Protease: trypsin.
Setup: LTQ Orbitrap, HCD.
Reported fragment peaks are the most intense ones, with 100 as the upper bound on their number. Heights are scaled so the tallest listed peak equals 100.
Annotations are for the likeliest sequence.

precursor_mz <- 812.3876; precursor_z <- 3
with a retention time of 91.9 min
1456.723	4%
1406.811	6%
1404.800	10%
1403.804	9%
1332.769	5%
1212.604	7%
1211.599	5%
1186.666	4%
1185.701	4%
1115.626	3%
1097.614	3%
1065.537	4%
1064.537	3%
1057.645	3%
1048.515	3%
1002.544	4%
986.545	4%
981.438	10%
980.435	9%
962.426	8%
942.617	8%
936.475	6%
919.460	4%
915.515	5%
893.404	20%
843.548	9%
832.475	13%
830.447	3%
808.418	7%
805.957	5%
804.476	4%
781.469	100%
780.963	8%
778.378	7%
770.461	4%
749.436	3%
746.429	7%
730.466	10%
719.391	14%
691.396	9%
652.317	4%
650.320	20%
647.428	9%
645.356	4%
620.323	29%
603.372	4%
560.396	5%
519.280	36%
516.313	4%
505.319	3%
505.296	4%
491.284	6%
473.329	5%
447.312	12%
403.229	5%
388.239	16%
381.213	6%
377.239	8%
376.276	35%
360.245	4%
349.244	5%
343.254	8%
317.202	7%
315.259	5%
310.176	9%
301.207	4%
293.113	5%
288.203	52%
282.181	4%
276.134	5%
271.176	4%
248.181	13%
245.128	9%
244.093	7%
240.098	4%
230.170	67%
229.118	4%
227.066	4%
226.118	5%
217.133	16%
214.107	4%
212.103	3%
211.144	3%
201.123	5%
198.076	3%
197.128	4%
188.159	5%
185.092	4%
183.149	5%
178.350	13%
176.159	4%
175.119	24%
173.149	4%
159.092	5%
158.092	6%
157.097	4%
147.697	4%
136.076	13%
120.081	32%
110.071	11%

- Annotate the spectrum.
  175.12 (y1) | 288.20 (y2) | 403.23 (y3) | 516.31 (y4) | 645.36 (y5) | 808.42 (y6) | 936.48 (y7) | 1064.54 (y8) | 1211.60 (y9) | 317.20 (b1) | 388.24 (b2) | 519.28 (b3) | 650.32 (b4) | 778.38 (b5) | 893.40 (b6) | 980.44 (b7) | 158.09 (y1-17) | 271.18 (y2-17) | 962.43 (b7-18) | 360.25 (a2) | 491.28 (a3) | 120.08 (immonium F) | 136.08 (immonium Y) | 230.17 (whole tag) | 981.44 (b7 13C) | 1065.54 (y8 13C)

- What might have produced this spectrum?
    [TMT6plex]-SAMMQDSPFFQQYELDLR [confident]